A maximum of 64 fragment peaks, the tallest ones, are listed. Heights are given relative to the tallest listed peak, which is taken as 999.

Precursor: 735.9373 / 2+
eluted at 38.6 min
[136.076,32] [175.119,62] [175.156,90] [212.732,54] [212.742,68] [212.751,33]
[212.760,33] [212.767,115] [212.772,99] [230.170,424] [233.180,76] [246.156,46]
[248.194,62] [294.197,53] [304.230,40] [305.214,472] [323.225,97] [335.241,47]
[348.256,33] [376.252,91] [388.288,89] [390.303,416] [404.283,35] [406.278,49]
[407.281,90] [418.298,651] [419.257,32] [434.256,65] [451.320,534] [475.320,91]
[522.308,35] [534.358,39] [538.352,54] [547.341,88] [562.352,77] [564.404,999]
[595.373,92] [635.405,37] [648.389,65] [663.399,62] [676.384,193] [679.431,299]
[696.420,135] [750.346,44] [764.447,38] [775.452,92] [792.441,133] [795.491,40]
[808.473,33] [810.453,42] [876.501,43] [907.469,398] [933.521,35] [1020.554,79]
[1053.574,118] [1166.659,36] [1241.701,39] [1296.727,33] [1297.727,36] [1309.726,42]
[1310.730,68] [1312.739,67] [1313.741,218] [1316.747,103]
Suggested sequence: [TMTpro]-LEEVTGSK[TMTpro]
Match confidence: 0.99
Modifications: a TMTpro tag on the N-terminus and a TMTpro tag on K8 | Precursor error: +0.9 ppm | Backbone bonds with an ion: 7 of 7 | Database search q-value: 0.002 | Protein: 2-(3-amino-3-carboxypropyl)histidine synthase subunit 2 (Dph2, Q568Y2) | Organism: Rattus norvegicus | Observed mass: 1469.860 Da | Residues the ladder does not order: none
Peaks accounted for: 451.320 -> y1, 538.352 -> y2, 595.373 -> y3, 696.420 -> y4, 795.491 -> y5, 1053.574 -> y7, 418.298 -> b1, 547.341 -> b2, 676.384 -> b3, 775.452 -> b4, 876.501 -> b5, 933.521 -> b6, 1020.554 -> b7, 390.303 -> a1, 648.389 -> a3, 305.214 -> cleaved tag

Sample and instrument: organism=Rattus norvegicus. Experimental condition: material: whole brain. The protease here was trypsin. For these measurements the instrument was Orbitrap Fusion and fragmentation was done by HCD.